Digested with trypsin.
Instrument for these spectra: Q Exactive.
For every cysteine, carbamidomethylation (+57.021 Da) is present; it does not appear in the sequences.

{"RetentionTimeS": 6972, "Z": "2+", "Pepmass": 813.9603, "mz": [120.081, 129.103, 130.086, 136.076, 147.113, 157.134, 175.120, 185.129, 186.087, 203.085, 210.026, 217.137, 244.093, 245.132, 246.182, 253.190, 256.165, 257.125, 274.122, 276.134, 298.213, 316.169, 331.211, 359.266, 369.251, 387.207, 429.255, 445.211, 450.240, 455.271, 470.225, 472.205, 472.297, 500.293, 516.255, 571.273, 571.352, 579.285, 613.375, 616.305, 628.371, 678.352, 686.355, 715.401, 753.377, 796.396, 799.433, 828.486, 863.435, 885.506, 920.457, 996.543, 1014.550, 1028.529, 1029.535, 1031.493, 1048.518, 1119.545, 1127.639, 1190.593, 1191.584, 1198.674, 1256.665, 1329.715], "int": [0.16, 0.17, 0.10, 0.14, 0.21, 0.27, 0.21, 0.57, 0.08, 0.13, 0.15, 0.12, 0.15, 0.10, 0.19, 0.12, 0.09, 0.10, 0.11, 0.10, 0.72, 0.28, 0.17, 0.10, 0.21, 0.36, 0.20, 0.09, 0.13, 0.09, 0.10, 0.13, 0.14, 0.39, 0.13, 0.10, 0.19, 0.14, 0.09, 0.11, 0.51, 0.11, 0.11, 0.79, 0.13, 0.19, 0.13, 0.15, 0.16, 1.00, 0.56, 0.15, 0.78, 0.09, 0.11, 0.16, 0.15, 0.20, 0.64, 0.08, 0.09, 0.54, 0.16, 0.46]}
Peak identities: 129.103 = y(1)-H2O, 130.086 = y(1)-NH3, 147.113 = y(1), 157.134 = a(2), 185.129 = b(2), 203.085 = int MA, 217.137 = int IM-CO, 245.132 = int IM, 246.182 = y(2), 298.213 = b(3), 316.169 = int IMA, 359.266 = y(3), 429.255 = b(4), 445.211 = int MALE, 472.297 = a(5), 500.293 = b(5), 571.352 = y(5), 613.375 = b(6), 628.371 = y(6), 715.401 = y(7), 828.486 = y(8), 885.506 = y(9), 996.543 = y(10)-H2O, 1014.550 = y(10), 1127.639 = y(11), 1198.674 = y(12), 1329.715 = y(13)
Candidate: ALIMALEGISGPDIVK (near certain)
Modified residues: none; Intensity explained: 62%